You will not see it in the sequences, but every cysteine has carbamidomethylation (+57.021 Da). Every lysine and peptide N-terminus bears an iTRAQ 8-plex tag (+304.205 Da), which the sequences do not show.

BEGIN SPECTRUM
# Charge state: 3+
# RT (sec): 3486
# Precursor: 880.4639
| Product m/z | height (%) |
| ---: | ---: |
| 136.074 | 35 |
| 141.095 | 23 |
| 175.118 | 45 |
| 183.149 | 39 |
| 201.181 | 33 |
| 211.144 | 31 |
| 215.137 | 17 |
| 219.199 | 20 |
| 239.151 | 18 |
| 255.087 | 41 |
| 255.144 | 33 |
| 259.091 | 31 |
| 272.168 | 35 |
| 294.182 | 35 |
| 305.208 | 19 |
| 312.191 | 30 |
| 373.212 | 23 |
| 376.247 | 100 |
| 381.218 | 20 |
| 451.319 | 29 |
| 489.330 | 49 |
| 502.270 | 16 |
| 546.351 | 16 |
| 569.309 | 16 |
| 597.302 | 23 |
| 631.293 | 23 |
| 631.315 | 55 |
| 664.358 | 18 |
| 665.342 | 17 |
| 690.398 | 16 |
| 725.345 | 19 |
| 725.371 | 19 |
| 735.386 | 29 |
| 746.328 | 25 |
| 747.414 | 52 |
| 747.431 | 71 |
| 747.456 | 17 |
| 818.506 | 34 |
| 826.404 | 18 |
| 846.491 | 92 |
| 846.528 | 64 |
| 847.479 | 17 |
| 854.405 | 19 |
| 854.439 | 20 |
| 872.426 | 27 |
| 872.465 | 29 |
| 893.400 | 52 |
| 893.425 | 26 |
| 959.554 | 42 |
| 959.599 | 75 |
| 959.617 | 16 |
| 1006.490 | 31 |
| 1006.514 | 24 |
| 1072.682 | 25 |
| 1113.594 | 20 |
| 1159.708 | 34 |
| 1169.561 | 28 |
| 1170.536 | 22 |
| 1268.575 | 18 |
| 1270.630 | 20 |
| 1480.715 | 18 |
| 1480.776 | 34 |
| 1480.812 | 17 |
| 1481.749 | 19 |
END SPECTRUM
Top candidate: AIGGSGVLISPLTYIFDEETPR, 99%
Calculated monoisotopic mass: 2638.4161 Da
Precursor mass error: -17.5 ppm
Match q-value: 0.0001
Precursor neutral mass: 2638.370 Da
Annotation:
immonium Y: 136.074
y1: 175.118
internal-PL-CO: 183.149
internal-PL: 211.144
internal-LT: 215.137
y2-NH3: 255.144
internal-EE: 259.091
y2: 272.168
internal-PLT-H2O: 294.182
internal-PLT: 312.191
b1: 376.247
b2: 489.330
y4: 502.270
b3: 546.351
y5: 631.315
b5: 690.398
y6: 746.328
b6: 747.431
a7: 818.506
b7: 846.491
y7: 893.400
b8: 959.599
y8: 1006.490
b9: 1072.682
b10: 1159.708
y9: 1169.561
y12: 1480.715

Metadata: Material from Arachis hypogaea was analysed. Sample details: run type: fraction series; material: shell; extract: high-pH reversed-phase peptide fraction; itraq channels: mixed treatment conditions. The protease used was trypsin. The instrument in this experiment was TripleTOF 5600.